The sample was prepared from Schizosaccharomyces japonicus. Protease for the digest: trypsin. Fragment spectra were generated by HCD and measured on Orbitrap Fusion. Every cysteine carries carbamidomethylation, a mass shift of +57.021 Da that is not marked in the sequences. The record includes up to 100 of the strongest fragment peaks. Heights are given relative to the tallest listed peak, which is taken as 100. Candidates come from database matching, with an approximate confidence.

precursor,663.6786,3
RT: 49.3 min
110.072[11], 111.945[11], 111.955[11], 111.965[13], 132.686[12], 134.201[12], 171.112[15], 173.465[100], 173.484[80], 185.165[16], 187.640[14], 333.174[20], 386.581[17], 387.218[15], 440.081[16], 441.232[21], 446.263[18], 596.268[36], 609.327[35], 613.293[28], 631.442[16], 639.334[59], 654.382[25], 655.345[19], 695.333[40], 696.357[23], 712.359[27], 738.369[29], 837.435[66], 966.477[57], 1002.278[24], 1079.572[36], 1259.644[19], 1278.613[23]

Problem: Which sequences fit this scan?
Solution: VLDNNGVPTIEVEYLGEK [99%]

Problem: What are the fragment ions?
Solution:
int LG 171.112
a(2) 185.165
y(3) 333.174
int PTIE 441.232
y(4) 446.263
b(6)-NH3 596.268
y(5) 609.327
b(6) 613.293
y(11)^2 639.334
b(7)-NH3 695.333
b(7) 712.359
y(6) 738.369
y(7) 837.435
y(8) 966.477
y(9) 1079.572
y(11)-H2O 1259.644

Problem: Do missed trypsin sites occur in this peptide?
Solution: None.